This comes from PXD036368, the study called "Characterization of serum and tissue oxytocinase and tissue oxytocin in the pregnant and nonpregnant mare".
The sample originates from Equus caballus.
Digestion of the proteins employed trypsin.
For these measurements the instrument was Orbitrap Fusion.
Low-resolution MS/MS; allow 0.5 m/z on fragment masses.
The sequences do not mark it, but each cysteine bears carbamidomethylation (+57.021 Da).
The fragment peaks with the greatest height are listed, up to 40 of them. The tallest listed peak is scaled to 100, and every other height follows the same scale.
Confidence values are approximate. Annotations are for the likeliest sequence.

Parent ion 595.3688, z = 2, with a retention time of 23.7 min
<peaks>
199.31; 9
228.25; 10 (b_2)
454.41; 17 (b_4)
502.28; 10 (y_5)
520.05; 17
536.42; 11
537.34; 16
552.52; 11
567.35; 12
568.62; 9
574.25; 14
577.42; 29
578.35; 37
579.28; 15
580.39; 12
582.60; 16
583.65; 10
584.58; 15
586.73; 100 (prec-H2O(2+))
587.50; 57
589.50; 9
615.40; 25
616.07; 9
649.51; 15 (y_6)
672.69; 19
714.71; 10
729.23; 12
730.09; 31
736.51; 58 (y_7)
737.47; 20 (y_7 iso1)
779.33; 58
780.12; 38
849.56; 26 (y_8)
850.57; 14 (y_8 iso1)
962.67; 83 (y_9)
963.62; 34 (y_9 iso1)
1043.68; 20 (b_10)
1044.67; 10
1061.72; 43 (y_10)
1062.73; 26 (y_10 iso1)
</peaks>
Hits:
1) KVLISFGNAIK, almost certain, 99%
Modifications: none | Elemental formula: C56H96N14O14 | Calculated monoisotopic mass: 1188.7230 Da | Mass error: +0.0 ppm | Cleavages seen: 7 of 10 | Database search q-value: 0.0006 | Protein: Globin B2 (GLNB2, A0A1K0FUK6) | Location: 67-77 | Precursor neutral mass: 1188.723 Da | Residues the ladder does not order: G7-I10